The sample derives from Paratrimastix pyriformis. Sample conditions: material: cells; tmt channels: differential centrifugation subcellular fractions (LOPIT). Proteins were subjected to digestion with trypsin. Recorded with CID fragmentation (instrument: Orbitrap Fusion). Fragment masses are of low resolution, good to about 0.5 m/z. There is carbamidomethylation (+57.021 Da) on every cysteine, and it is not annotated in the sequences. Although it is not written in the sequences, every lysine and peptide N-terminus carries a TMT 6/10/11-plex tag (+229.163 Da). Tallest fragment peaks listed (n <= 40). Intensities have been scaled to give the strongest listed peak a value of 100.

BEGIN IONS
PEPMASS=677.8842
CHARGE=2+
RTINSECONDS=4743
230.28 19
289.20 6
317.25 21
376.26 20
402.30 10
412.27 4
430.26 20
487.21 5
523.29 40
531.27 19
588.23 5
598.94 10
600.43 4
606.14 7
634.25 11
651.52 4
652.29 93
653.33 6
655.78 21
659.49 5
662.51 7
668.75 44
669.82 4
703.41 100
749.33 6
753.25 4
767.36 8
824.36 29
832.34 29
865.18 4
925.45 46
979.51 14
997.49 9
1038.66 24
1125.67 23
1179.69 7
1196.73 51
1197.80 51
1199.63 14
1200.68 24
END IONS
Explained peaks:
y1: 376.26
y2: 523.29
y3: 652.29
y4: 767.36
y5: 824.36
y6: 925.45
y7: 1038.66
b1: 317.25
b2: 430.26
b3: 531.27
b4: 588.23
b5: 703.41
b6: 832.34
b7: 979.51
y3-H2O: 634.25
y4-H2O: 749.33
b2-H2O: 412.27
a1: 289.20
a2: 402.30
precursor-H2O++: 668.75
y3 isotope: 653.33
Proposed sequence: SITGDEFK
Confidence: 0.99
Mods: only the fixed ones | Elemental formula: C55[13C]8H101N11[15N]2O19 | Mass error: -0.5 ppm | Share of listed intensity explained: 67% | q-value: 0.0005 | Protein's organism: Paratrimastix pyriformis | Order not fixed by the main ion series: none